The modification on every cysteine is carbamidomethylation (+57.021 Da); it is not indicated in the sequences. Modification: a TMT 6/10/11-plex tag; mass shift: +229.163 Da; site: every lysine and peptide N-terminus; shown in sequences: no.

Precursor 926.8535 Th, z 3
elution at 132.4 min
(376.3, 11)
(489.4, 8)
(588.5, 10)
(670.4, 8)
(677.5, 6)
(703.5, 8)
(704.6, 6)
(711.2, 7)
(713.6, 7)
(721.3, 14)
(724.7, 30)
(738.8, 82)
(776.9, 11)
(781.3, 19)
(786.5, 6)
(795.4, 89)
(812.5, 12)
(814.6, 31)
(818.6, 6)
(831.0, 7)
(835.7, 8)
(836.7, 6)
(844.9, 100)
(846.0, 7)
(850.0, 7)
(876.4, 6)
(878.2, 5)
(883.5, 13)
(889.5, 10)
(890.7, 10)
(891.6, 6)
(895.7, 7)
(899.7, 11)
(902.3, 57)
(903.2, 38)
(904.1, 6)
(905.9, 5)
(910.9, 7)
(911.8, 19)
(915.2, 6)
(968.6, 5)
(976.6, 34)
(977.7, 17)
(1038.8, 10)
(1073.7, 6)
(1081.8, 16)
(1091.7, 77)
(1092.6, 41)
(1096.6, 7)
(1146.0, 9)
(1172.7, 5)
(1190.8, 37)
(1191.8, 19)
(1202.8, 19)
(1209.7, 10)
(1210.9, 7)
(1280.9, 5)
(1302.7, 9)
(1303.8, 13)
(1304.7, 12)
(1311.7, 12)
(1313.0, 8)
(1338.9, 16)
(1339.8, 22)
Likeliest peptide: QQVQVVGLQEHLVN[Deamidated]SADDVIK
Reliability: 95%
Precursor error: +2.1 ppm | Matched intensity: 65% | From protein: Kinesin-like protein KIF2C (KIF2C, Q99661) | Protein positions: 427-447 | Species: Homo sapiens | Measured neutral mass: 2777.539 Da
Annotated peaks:
- 376.3: y1
- 489.4: y2
- 588.5: y3
- 703.5: y4
- 713.6: b4
- 721.3: y11(2+)
- 738.8: b11(2+)
- 795.4: b12(2+)
- 812.5: b5
- 818.6: y5
- 835.7: b13-18(2+)
- 844.9: b13(2+)
- 889.5: y6
- 902.3: b14(2+)
- 968.6: b7
- 976.6: y7
- 977.7: y7 M+1
- 1038.8: b17(2+)
- 1073.7: y8-18
- 1081.8: b8
- 1091.7: y8
- 1092.6: y8 M+1
- 1146.0: b19(2+)
- 1172.7: y9-18
- 1190.8: y9
- 1209.7: b9
- 1303.8: y10
- 1304.7: y10 M+1
- 1338.9: b10

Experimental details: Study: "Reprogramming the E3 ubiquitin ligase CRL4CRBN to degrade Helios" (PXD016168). Sample: Homo sapiens. Experimental condition: run type: fraction series; strain: Jurkat; material: cells; health: T-cell acute lymphoblastic leukemia cell line; time: 4 hours; tmt channels: vehicle (DMSO) x3, ALV1 1 µM, ALV2 1 µM; fraction: 18. The sample was digested using trypsin. Instrument and fragmentation method: Orbitrap Fusion Lumos, CID. The fragment scans are low resolution (about ±0.5 m/z).